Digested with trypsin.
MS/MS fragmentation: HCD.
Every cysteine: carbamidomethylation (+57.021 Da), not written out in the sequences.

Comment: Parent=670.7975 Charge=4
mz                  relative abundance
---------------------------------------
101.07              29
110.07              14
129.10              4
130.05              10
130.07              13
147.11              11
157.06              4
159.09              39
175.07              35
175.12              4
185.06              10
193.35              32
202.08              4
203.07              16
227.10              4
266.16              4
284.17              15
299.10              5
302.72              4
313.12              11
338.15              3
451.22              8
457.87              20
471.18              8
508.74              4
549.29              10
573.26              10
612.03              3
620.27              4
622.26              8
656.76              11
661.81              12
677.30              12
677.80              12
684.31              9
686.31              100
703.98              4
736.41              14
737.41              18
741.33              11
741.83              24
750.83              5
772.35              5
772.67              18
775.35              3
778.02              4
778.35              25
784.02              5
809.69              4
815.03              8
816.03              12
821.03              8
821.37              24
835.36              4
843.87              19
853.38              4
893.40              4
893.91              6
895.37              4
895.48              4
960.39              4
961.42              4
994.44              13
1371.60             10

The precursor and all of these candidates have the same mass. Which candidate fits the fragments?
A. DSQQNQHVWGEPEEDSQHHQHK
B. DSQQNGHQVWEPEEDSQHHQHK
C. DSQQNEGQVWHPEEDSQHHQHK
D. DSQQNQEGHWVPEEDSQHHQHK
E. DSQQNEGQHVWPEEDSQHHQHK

B fits best.

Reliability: almost certain
Interpreted peaks: 686.31 = y11^2+ | 159.09 = imm. W | 175.07 = a2 | 101.07 = imm. Q | 741.83 = y12-H2O^2+ | 457.87 = y11^3+ | 843.87 = y13^2+ | 203.07 = b2 | 284.17 = y2 | 110.07 = imm. H | 994.44 = b9 | 677.80 = y11-NH3^2+ | 677.30 = y11-H2O^2+ | 741.33 = y18^3+ | 147.11 = y1 | 313.12 = b3-H2O | 573.26 = y9^2+ | 549.29 = y4 | 1371.60 = y11 | 185.06 = b2-H2O | 684.31 = y16^3+ | 451.22 = y7^2+ | 471.18 = internal PEED | 893.91 = y14^2+ iso1 | 784.02 = y19^3+ | 750.83 = y12^2+ | 835.36 = y13-NH3^2+ | 893.40 = y14^2+ | 508.74 = y8^2+ | 129.10 = y1-H2O | 227.10 = internal EP | 266.16 = y2-H2O | 895.37 = b8